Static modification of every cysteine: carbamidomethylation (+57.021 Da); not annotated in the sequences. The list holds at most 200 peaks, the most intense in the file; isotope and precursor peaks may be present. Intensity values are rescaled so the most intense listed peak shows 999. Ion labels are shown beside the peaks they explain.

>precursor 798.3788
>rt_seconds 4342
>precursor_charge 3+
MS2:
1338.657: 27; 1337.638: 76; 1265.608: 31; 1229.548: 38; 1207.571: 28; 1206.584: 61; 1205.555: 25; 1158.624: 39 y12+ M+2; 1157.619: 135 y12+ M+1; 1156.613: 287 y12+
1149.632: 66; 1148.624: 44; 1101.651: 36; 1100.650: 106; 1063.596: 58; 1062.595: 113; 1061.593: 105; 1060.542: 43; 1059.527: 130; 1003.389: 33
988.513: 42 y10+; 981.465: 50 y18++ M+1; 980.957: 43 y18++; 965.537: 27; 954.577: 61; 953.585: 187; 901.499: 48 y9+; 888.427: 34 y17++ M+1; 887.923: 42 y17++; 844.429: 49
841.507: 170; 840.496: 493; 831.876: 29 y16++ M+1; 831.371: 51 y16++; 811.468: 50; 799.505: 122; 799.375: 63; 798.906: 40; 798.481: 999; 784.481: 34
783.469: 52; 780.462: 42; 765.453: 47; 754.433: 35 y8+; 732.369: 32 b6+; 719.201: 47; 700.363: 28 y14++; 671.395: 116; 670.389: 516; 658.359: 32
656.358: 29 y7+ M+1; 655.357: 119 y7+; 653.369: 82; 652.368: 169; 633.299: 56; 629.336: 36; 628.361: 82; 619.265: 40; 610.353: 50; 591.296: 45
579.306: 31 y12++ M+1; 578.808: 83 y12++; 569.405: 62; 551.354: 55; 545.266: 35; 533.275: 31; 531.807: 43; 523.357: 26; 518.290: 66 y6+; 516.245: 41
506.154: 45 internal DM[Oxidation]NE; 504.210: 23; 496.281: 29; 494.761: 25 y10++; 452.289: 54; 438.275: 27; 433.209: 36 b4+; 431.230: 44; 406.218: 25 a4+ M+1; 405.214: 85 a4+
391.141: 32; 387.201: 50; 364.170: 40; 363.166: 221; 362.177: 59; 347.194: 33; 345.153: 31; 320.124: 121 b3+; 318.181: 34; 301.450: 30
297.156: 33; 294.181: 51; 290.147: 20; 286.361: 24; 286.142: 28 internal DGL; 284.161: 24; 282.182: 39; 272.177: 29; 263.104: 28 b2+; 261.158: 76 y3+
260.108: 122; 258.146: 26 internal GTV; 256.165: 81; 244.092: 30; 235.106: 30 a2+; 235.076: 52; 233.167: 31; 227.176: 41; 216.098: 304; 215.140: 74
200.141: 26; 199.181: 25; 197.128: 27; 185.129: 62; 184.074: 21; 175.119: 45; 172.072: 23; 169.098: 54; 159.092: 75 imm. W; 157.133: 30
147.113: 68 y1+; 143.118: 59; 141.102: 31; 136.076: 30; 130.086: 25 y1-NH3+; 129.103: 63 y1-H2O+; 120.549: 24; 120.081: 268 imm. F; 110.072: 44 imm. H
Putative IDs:
1. FDGLWIDM[Oxidation]NEPASFVHGTVGGK: 0.99
Modifications: oxidation on M8
Calculated monoisotopic mass: 2392.1158 Da
Mass error: -0.5 ppm
Matched intensity: 24%
Cleavages seen: 14 of 21
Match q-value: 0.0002
Protein match: Sucrase-isomaltase, intestinal (si, A0AC58HWA7)
Taxon: Danio rerio
Measured neutral mass: 2392.115 Da
Order taken from the database: F1-D2, D7-M8, N9-E10, P11-A12, G17-V19
Likely co-fragmented peptide: IAALQSAGVVVSM[Oxidation]SPAQLGSTIFK [z=3] - 185.129: b2+, 256.165: b3+, 294.181: y2+, 652.368: y6+, 765.453: y7+, 811.468: b9+, 1061.593: y10+

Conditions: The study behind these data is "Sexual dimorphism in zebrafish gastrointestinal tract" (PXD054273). Organism: Danio rerio. Digestion: trypsin. How were the spectra acquired? On Q Exactive HF, using HCD.